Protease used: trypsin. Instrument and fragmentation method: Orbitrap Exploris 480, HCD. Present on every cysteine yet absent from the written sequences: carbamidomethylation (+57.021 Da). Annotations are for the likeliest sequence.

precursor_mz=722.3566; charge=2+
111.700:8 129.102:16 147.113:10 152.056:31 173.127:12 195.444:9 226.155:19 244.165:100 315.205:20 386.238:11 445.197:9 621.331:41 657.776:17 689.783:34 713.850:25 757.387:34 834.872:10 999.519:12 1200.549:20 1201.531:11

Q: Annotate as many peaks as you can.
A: y1 = 147.113; y2 = 244.165; y3 = 315.205; y4 = 386.238; y7 = 757.387; y9 = 999.519; y11^2 = 621.331; b4 = 445.197; b11 = 1200.549; y1-H2O = 129.102; y2-H2O = 226.155; prec-NH3^2 = 713.850

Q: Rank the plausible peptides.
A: {"SDLENKNQEAAPK": "99%"}

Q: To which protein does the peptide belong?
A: AraC family transcriptional regulator (DW712_13825, A0A414L7K8, Bacteroides intestinalis), residues 2 to 14; number of other genes with the same peptide: 1.

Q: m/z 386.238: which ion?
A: m/z 386.238 corresponds to y4, i.e. the last 4 residues (AAPK), charge 1+.

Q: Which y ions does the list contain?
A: y1, y2, y3, y4, y7, y9 and y11.

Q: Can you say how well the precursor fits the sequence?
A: The calculated m/z comes out at 722.3573, for an error of -1.0 ppm.